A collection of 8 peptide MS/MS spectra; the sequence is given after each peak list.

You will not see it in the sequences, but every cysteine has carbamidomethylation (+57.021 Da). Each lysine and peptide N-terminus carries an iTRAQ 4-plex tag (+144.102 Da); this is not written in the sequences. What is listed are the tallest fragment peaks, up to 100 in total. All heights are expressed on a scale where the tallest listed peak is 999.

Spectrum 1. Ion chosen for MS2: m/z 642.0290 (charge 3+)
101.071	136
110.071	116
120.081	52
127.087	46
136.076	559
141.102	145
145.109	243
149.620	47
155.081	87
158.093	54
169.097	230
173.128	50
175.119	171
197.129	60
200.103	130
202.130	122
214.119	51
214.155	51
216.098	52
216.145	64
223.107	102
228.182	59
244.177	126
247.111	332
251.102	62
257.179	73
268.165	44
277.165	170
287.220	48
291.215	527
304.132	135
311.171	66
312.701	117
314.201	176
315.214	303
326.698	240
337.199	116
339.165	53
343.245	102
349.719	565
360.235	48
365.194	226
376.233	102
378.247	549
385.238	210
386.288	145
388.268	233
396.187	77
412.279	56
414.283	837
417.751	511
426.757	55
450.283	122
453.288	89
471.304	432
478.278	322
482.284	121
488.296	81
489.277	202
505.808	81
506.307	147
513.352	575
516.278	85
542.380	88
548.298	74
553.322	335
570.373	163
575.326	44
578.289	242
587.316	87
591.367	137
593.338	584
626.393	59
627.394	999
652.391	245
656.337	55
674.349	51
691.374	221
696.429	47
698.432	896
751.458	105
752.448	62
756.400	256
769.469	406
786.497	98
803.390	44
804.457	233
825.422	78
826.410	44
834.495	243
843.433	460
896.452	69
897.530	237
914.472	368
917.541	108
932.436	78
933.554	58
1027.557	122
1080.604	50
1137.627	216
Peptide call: AVVVNAAQLASYSQSK
How sure: 99%
PTMs: only the fixed ones
Formula: C79[13C]6H142N22[15N]2O26
Intensity explained: 51%
From protein: Mitochondrial 2-oxoglutarate/malate carrier protein (Slc25a11, Q9CR62)
Protein's organism: Mus musculus
Order taken from the database: none
Identified fragments:
| m/z | ion |
|---|---|
| 627.394 | b5 |
| 698.432 | b6 |
| 414.283 | b3 |
| 593.338 | y4 |
| 513.352 | b4 |
| 136.076 | Imm-Y |
| 378.247 | y2 |
| 291.215 | y1 |
| 843.433 | y6 |
| 769.469 | b7 |
| 914.472 | y7 |
| 315.214 | b2 |
| 756.400 | y5 |
| 145.109 | intact tag |
| 897.530 | b8 |
| 489.277 | y3-NH3 |
| 506.307 | y3 |
| 386.288 | a3 |
| 101.071 | Imm-Q |
| 200.103 | internal AQ |
| 1027.557 | y8 |
| 751.458 | b7-H2O |
| 223.107 | internal SY-CO |
| 488.296 | y3-H2O |
| 825.422 | y6-H2O |
| 896.452 | y7-H2O |
| 216.145 | b1 |
| 752.448 | b7-NH3 |
| 251.102 | internal SY |
| 216.098 | internal SQ |
| 214.119 | internal VN |
| 287.220 | a2 |
| 360.235 | y2-H2O |
| 575.326 | y4-H2O |
| 826.410 | y6-NH3 |

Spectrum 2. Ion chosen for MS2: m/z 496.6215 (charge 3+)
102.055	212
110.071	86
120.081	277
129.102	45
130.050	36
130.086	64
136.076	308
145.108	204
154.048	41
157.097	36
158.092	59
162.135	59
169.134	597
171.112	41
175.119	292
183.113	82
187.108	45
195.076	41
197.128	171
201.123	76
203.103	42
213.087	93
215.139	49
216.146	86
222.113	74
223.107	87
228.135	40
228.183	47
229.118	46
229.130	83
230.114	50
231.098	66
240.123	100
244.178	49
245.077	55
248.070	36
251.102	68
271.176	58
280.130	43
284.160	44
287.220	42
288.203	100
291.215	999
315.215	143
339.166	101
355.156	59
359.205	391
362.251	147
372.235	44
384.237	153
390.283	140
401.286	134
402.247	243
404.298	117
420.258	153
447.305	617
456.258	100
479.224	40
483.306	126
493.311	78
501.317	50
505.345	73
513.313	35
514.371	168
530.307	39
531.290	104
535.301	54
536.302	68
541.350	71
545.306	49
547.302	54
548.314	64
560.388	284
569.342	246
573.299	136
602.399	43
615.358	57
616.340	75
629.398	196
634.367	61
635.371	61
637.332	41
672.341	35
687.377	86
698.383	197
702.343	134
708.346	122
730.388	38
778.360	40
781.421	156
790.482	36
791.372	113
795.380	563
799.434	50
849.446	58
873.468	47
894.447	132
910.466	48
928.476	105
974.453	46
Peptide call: VDPLETELGVK
How sure: 99%
PTMs: only the fixed ones
Formula: C61[13C]6H114N14[15N]2O21
Intensity explained: 33%
From protein: Ubiquitin-protein ligase E3A (Ube3a, O08759)
Protein's organism: Mus musculus
Order taken from the database: none
Identified fragments:
| m/z | ion |
|---|---|
| 291.215 | y1 |
| 447.305 | y3 |
| 359.205 | b2 |
| 560.388 | y4 |
| 569.342 | b4 |
| 102.055 | Imm-E |
| 145.108 | intact tag |
| 698.383 | b5 |
| 781.421 | b6-H2O |
| 390.283 | y2 |
| 928.476 | b7 |
| 456.258 | b3 |
| 541.350 | a4 |
| 799.434 | b6 |
| 244.178 | b1 |
| 910.466 | b7-H2O |
| 790.482 | y6 |

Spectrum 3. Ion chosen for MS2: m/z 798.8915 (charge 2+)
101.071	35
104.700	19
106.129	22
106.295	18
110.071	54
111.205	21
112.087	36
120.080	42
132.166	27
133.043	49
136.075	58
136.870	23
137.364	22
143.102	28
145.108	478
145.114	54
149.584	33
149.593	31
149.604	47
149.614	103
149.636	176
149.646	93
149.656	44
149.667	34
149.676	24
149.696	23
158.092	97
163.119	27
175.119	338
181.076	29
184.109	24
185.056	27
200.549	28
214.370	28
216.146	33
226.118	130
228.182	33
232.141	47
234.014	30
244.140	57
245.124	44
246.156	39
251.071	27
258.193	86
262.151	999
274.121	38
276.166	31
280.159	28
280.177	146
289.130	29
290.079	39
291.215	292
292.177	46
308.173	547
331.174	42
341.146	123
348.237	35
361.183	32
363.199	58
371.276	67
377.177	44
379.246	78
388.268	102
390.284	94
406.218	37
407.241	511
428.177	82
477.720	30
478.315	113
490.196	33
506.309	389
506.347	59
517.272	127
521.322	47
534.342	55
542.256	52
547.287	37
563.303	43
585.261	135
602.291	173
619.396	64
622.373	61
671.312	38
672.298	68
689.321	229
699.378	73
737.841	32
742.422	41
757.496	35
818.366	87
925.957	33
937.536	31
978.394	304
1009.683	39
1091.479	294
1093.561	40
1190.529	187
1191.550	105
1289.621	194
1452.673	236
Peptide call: YVVLCESPQDSR
How sure: 99%
PTMs: only the fixed ones
Formula: C65[13C]3H109N18[15N]O23S
Intensity explained: 62%
From protein: TBC1 domain family member 15 (Tbc1d15, Q9CXF4)
Protein's organism: Mus musculus
Order taken from the database: P8-Q9
Identified fragments:
| m/z | ion |
|---|---|
| 262.151 | y2 |
| 308.173 | b1 |
| 407.241 | b2 |
| 145.108 | intact tag |
| 506.309 | b3 |
| 175.119 | y1 |
| 978.394 | y8 |
| 1091.479 | y9 |
| 689.321 | y6 |
| 1289.621 | y11 |
| 602.291 | y5 |
| 280.177 | a1 |
| 585.261 | y5-NH3 |
| 226.118 | internal PQ |
| 341.146 | internal PQD |
| 478.315 | a3 |
| 158.092 | y1-NH3 |
| 818.366 | y7 |
| 428.177 | internal SPQD |
| 379.246 | a2 |
| 672.298 | y6-NH3 |
| 619.396 | b4 |
| 136.075 | Imm-Y |
| 244.140 | y2-H2O |
| 133.043 | Imm-C(cam) |
| 377.177 | y3 |
| 245.124 | y2-NH3 |
| 290.079 | internal CE |
| 274.121 | internal LC |
| 671.312 | y6-H2O |
| 112.087 | Imm-R-NH3 |
| 101.071 | Imm-Q |
| 490.196 | internal LCES |

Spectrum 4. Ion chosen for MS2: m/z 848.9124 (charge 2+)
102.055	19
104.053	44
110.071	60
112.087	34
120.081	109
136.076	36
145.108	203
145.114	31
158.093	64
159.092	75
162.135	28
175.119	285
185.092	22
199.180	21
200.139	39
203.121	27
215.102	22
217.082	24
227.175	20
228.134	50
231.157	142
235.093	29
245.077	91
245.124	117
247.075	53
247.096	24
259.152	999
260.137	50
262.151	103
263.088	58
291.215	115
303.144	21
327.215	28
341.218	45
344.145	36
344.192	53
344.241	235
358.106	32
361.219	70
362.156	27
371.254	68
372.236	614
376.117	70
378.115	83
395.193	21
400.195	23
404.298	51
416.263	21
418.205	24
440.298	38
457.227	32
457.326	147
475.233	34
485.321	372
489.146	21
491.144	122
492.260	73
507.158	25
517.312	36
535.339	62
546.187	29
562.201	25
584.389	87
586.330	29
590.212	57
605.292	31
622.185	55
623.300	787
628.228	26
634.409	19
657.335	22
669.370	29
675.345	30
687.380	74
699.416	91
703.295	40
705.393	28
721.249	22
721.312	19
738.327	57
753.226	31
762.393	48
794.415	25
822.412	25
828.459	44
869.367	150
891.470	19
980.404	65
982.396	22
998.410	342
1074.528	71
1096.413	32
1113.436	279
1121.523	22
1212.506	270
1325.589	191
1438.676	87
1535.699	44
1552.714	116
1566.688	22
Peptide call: NILVDEMDMMVSR
How sure: 99%
PTMs: only the fixed ones
Formula: C67[13C]3H121N18[15N]O23S3
Intensity explained: 78%
From protein: IQ domain-containing protein N (Iqcn, A0A1D5RMD1)
Protein's organism: Mus musculus
Order taken from the database: none
Identified fragments:
| m/z | ion |
|---|---|
| 259.152 | b1 |
| 623.300 | y5 |
| 372.236 | b2 |
| 485.321 | b3 |
| 998.410 | y8 |
| 175.119 | y1 |
| 1113.436 | y9 |
| 1212.506 | y10 |
| 344.241 | a2 |
| 145.108 | intact tag |
| 1325.589 | y11 |
| 869.367 | y7 |
| 457.326 | a3 |
| 231.157 | a1 |
| 491.144 | internal DEMD |
| 245.124 | y2-NH3 |
| 262.151 | y2 |
| 245.077 | internal DE |
| 699.416 | b5 |
| 584.389 | b4 |
| 1438.676 | y12 |
| 378.115 | internal MDM |
| 492.260 | y4 |
| 1074.528 | b8 |
| 376.117 | internal DEM |
| 361.219 | y3 |
| 980.404 | y8-H2O |
| 158.093 | y1-NH3 |
| 263.088 | internal MM |
| 738.327 | y6 |
| 247.075 | internal MD |
| 344.192 | y3-NH3 |
| 104.053 | Imm-M |
| 828.459 | b6 |
| 344.145 | internal VDE |
| 112.087 | Imm-R-NH3 |
| 475.233 | y4-NH3 |
| 1096.413 | y9-NH3 |
| 358.106 | internal DEM-H2O |
| 457.227 | internal LVDE |
| 605.292 | y5-H2O |
| 235.093 | internal MM-CO |
| 362.156 | internal MMV |
| 507.158 | internal EMDM |
| 217.082 | internal DE-CO |
| 215.102 | internal VD |
| 199.180 | internal IL-CO |
| 227.175 | internal IL |
| 102.055 | Imm-E |

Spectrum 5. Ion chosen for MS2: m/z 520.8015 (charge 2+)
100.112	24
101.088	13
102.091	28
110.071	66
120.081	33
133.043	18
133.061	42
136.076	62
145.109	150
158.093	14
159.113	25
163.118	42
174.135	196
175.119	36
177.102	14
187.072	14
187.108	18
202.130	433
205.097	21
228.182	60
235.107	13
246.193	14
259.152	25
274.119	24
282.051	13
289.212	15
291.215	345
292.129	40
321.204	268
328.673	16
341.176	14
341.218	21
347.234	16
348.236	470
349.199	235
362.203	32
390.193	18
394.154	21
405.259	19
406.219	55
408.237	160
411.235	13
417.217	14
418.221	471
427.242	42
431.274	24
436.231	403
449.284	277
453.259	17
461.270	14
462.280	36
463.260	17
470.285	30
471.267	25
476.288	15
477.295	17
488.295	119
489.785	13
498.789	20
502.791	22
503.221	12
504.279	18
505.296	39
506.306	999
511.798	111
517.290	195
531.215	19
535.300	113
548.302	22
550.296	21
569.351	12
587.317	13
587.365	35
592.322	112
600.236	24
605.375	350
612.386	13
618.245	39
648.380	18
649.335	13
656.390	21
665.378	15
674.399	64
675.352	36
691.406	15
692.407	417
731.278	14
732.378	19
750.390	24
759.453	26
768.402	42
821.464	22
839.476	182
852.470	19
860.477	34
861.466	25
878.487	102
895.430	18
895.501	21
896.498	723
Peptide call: GFSVGTGK
How sure: 99%
PTMs: only the fixed ones
Formula: C41[13C]6H77N11[15N]2O13
Intensity explained: 72%
From protein: Phospholipase B1, membrane-associated (Plb1, Q3TTY0)
Protein's organism: Mus musculus
Order taken from the database: none
Identified fragments:
| m/z | ion |
|---|---|
| 506.306 | y4 |
| 418.221 | b3-H2O |
| 348.236 | y2 |
| 202.130 | b1 |
| 692.407 | y6 |
| 436.231 | b3 |
| 605.375 | y5 |
| 291.215 | y1 |
| 449.284 | y3 |
| 321.204 | a2 |
| 349.199 | b2 |
| 174.135 | a1 |
| 517.290 | b4-H2O |
| 839.476 | y7 |
| 408.237 | a3 |
| 145.109 | intact tag |
| 488.295 | y4-H2O |
| 535.300 | b4 |
| 592.322 | b5 |
| 511.798 | parent-H2O(2+) |
| 674.399 | y6-H2O |
| 675.352 | b6-H2O |
| 587.365 | y5-H2O |
| 120.081 | Imm-F |
| 159.113 | internal SV-CO |
| 750.390 | b7 |
| 431.274 | y3-H2O |
| 821.464 | y7-H2O |
| 732.378 | b7-H2O |
| 187.108 | internal SV |
| 411.235 | y7-H2O(2+) |
| 235.107 | internal FS |

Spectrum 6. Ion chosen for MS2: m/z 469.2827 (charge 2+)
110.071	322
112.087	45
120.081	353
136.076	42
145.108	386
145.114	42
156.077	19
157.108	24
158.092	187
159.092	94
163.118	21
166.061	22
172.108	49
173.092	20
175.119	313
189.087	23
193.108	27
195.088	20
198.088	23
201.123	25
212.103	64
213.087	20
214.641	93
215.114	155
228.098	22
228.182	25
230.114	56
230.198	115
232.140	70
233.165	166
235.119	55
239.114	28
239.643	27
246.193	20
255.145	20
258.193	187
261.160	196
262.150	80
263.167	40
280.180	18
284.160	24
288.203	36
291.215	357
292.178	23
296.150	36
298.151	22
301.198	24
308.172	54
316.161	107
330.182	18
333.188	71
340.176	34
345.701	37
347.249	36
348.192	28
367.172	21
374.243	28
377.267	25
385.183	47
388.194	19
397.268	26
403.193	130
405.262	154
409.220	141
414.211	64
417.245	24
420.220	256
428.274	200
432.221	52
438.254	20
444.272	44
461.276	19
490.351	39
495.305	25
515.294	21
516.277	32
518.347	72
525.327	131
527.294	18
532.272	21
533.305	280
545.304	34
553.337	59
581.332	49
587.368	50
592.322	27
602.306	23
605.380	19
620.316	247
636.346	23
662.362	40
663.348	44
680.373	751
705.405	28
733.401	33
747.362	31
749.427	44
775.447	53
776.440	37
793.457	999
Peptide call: LFISTGR
How sure: 99%
PTMs: only the fixed ones
Formula: C40[13C]3H72N11[15N]O11
Intensity explained: 45%
From protein: Nuclear pore membrane glycoprotein 210-like (Nup210l, Q9D2F7)
Protein's organism: Mus musculus
Order taken from the database: none
Identified fragments:
| m/z | ion |
|---|---|
| 680.373 | y6 |
| 145.108 | intact tag |
| 120.081 | Imm-F |
| 175.119 | y1 |
| 533.305 | y5 |
| 420.220 | y4 |
| 158.092 | y1-NH3 |
| 258.193 | b1 |
| 215.114 | y2-NH3 |
| 405.262 | b2 |
| 403.193 | y4-NH3 |
| 230.198 | a1 |
| 316.161 | y3-NH3 |
| 518.347 | b3 |
| 333.188 | y3 |
| 232.140 | y2 |
| 587.368 | b4-H2O |
| 112.087 | Imm-R-NH3 |
| 663.348 | y6-NH3 |
| 662.362 | y6-H2O |
| 490.351 | a3 |
| 516.277 | y5-NH3 |
| 348.192 | internal FIS |
| 377.267 | a2 |
| 157.108 | y1-H2O |
| 515.294 | y5-H2O |
| 605.380 | b4 |
| 330.182 | internal FIS-H2O |

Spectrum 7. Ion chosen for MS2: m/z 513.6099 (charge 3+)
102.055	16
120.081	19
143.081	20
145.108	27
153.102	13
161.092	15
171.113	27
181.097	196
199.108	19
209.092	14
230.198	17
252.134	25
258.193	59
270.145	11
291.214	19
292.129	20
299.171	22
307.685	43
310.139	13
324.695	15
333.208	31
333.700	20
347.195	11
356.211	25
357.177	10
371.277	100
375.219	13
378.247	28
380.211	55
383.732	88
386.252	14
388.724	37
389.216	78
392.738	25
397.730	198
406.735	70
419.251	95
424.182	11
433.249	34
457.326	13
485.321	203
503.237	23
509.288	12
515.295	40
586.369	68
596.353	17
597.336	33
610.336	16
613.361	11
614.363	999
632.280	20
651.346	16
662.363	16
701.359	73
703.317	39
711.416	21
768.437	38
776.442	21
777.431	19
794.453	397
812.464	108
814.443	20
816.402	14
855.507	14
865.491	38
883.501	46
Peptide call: GWDEALLTMSK
How sure: 90%
PTMs: only the fixed ones
Formula: C63[13C]6H111N15[15N]2O20S
Intensity explained: 6%
From protein: Peptidyl-prolyl cis-trans isomerase FKBP3 (Fkbp3, Q62446)
Protein's organism: Mus musculus
Order taken from the database: G1-D3
Identified fragments:
| m/z | ion |
|---|---|
| 703.317 | b5 |
| 378.247 | y2 |
| 145.108 | intact tag |
| 503.237 | b3 |
| 632.280 | b4 |
| 291.214 | y1 |
| 102.055 | Imm-E |
| 610.336 | y4 |
| 816.402 | b6 |
| 509.288 | y3 |

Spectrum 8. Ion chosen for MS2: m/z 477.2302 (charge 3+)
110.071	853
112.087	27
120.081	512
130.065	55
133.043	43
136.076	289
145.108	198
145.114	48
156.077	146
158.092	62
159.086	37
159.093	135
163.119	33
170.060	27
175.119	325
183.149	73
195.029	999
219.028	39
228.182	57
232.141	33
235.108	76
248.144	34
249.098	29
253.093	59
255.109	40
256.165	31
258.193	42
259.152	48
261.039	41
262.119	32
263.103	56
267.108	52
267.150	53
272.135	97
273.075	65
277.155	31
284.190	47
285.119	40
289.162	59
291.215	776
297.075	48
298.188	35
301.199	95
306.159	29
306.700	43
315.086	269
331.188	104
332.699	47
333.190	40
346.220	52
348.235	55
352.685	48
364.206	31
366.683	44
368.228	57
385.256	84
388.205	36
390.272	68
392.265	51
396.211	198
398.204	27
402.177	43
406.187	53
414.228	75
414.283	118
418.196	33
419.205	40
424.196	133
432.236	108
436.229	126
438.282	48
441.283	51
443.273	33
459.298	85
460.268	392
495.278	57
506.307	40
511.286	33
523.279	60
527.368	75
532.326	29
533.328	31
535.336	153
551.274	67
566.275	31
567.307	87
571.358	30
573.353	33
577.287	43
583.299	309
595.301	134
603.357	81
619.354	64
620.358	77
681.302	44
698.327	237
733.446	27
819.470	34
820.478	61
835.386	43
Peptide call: WTYHDFFNR
How sure: 99%
PTMs: only the fixed ones
Formula: C66[13C]3H88N17[15N]O16
Intensity explained: 40%
From protein: Unconventional myosin-Vb (Myo5b, P21271)
Protein's organism: Mus musculus
Order taken from the database: none
Identified fragments:
| m/z | ion |
|---|---|
| 110.071 | Imm-H |
| 120.081 | Imm-F |
| 175.119 | y1 |
| 583.299 | y4 |
| 136.076 | Imm-Y |
| 698.327 | y5 |
| 145.108 | intact tag |
| 159.093 | Imm-W |
| 595.301 | b3 |
| 424.196 | b5(2+) |
| 436.229 | y3 |
| 432.236 | b2 |
| 331.188 | b1 |
| 272.135 | y2-NH3 |
| 567.307 | a3 |
| 414.228 | b2-H2O |
| 158.092 | y1-NH3 |
| 289.162 | y2 |
| 681.302 | y5-NH3 |
| 366.683 | b4(2+) |
| 577.287 | b3-H2O |
| 835.386 | y6 |
| 402.177 | internal TYH |
| 419.205 | y3-NH3 |
| 418.196 | y6(2+) |
| 566.275 | y4-NH3 |
| 112.087 | Imm-R-NH3 |

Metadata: Taxonomy: Mus musculus. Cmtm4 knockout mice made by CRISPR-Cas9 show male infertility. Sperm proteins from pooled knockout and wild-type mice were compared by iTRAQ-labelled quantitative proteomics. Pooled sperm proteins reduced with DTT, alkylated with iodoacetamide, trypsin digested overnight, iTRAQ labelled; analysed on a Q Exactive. Conditions of this sample: material: sperm; itraq mix: Cmtm4 knockout and wild type. Cleaved with trypsin. The mass spectrometer was Q Exactive.